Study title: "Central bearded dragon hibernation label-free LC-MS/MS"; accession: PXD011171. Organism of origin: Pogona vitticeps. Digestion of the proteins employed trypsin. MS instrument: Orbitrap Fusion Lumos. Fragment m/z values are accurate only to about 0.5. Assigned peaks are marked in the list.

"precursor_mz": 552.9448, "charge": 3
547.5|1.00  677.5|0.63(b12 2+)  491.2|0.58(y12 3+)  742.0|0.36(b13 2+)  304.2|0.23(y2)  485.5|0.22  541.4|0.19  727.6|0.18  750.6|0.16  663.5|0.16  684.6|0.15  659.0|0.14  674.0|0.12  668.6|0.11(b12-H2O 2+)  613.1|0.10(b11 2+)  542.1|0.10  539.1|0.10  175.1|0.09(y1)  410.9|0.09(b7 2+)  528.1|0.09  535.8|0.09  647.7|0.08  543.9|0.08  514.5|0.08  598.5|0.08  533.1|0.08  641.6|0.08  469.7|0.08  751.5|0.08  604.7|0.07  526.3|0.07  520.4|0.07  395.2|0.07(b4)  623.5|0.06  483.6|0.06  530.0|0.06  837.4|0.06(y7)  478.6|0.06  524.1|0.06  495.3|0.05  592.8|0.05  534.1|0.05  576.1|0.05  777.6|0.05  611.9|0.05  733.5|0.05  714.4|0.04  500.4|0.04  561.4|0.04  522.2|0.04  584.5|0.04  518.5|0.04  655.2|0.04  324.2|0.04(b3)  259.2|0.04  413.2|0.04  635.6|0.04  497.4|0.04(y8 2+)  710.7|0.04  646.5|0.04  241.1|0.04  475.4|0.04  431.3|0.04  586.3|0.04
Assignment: GEHALRRYPSGEER - firm, 99%
Modified residues: none | Calculated monoisotopic mass: 1655.8128 Da | Error: -0.1 ppm | Explained intensity: 33% | Bonds covered: 8 of 13 | Protein: NADH dehydrogenase [ubiquinone] iron-sulfur protein 8, mitochondrial (NDUFS8, A0ABM5F7U3) | Protein's organism: Pogona vitticeps